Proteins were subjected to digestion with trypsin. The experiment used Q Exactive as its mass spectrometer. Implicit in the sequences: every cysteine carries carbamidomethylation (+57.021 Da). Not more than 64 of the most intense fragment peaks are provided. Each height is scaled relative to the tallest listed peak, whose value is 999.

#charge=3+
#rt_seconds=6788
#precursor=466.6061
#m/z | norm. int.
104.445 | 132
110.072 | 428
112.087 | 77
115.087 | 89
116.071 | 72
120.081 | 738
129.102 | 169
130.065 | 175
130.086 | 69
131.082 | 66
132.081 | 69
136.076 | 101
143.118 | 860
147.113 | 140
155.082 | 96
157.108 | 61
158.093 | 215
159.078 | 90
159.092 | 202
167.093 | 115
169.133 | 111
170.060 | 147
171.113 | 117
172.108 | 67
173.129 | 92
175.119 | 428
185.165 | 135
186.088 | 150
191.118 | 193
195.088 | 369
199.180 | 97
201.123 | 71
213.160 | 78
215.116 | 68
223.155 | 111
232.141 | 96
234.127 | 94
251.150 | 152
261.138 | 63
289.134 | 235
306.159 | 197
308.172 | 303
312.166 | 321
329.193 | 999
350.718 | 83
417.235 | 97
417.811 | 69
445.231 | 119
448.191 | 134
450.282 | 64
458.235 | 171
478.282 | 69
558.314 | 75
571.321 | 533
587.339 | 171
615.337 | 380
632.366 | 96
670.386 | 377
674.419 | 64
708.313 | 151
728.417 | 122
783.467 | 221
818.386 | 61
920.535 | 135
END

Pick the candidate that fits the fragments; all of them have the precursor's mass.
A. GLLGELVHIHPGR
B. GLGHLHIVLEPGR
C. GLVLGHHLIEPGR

The answer is GLGHLHIVLEPGR, option B. How many b and y ions does each candidate match? 4 for A, 13 for B and 6 for C.

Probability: 0.99
Peak annotations: 329.193: y3, 143.118: a2, 571.321: y5, 175.119: y1, 110.072: immonium H, 615.337: b6, 670.386: y6, 195.088: int. GH, 312.166: y3-NH3, 308.172: b6++, 783.467: y7, 158.093: y1-NH3, 587.339: a6, 458.235: y4, 251.150: int. HL, 185.165: int. IV-CO, 920.535: y8, 728.417: b7, 445.231: int. GHLH, 171.113: b2, 167.093: int. GH-CO, 223.155: int. HL-CO, 155.082: int. PG, 232.141: y2, 213.160: int. IV, 112.087: immonium R-NH3, 478.282: b5, 215.116: y2-NH3, 450.282: a5, 157.108: y1-H2O